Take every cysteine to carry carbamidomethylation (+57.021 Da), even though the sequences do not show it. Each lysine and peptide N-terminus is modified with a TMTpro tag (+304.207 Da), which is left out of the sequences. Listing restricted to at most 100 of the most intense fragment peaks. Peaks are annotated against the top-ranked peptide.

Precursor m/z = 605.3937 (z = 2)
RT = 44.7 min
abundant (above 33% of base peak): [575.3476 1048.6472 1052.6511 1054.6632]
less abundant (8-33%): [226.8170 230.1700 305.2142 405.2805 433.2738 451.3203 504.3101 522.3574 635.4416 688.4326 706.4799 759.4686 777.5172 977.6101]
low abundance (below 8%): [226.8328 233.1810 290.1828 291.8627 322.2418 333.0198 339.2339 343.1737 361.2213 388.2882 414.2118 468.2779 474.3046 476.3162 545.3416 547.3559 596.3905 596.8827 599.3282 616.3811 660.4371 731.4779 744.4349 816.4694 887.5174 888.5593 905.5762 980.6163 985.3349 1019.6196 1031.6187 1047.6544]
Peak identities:
y(1): 451.3203
y(2): 522.3574
y(3): 635.4416
y(4): 706.4799
y(5): 777.5172
b(2): 433.2738
b(3): 504.3101
b(4): 575.3476
b(5): 688.4326
b(6): 759.4686
a(2): 405.2805
a(3): 476.3162
a(4): 547.3559
a(5): 660.4371
a(6): 731.4779
parent-H2O(2+): 596.3905
parent-NH3(2+): 596.8827
intact tag: 305.2142
Sequence: GAAALAK (65%) / GAALAAK (5%)

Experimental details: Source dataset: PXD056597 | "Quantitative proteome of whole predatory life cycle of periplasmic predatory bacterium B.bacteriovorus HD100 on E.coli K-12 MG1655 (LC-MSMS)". Derived from Bdellovibrio bacteriovorus HD100. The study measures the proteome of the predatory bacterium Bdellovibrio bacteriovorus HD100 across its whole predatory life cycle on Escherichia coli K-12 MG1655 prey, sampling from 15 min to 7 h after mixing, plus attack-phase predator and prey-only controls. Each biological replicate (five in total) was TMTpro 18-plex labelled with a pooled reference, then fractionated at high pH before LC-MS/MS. Sample details: strain: HD100 and K-12 MG1655; material: cell pellet; genotype: wild type; medium: Ca/HEPES buffer. Protein digestion was performed with trypsin. The measurements were made on Orbitrap Fusion Lumos.